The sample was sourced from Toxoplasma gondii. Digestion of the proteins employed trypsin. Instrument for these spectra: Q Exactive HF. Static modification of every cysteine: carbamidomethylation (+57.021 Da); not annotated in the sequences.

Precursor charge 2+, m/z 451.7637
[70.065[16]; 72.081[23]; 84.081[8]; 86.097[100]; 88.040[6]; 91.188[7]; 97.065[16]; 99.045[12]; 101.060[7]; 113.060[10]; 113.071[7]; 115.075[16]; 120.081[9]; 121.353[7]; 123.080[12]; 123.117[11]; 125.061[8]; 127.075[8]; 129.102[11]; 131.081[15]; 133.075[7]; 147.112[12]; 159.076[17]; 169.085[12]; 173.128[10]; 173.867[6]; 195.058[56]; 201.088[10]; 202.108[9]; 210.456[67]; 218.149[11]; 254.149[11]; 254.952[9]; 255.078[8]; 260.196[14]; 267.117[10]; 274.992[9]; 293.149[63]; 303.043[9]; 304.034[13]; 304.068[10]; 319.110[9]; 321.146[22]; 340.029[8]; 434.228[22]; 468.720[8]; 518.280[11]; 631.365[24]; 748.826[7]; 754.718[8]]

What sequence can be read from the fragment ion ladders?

Precursor record: m/z 451.7637 | charge 2+ | neutral mass 901.513 Da.

The y series is read from the C-terminus and starts from water plus a proton (19.018):
y1 147.112: +128.094 = K
y2 260.196: +113.084 = L/I
y4 518.280: +258.084 = possibly E + E
y5 631.365: +113.085 = L/I
From the last y ion to the intact peptide (MH+): 271.16 = an unassigned stretch

So far the sequence reads [271.16]L[258.084]LK, with masses in place of the unread parts. Leu and Ile weigh the same, so both are written L.

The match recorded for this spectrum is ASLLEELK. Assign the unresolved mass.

Gap 271.16 -> ASL (271.153)
Gap 258.084 -> EE (258.085)
Its calculated mass is 901.512 Da, and the precursor gives 901.513.

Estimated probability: 99%
Fragment matches:
84.081 → immonium K-NH3
86.097 → immonium L/I
129.102 → y1-H2O
131.081 → a2
147.112 → y1
159.076 → b2
254.149 → b3-H2O
260.196 → y2
518.280 → y4
631.365 → y5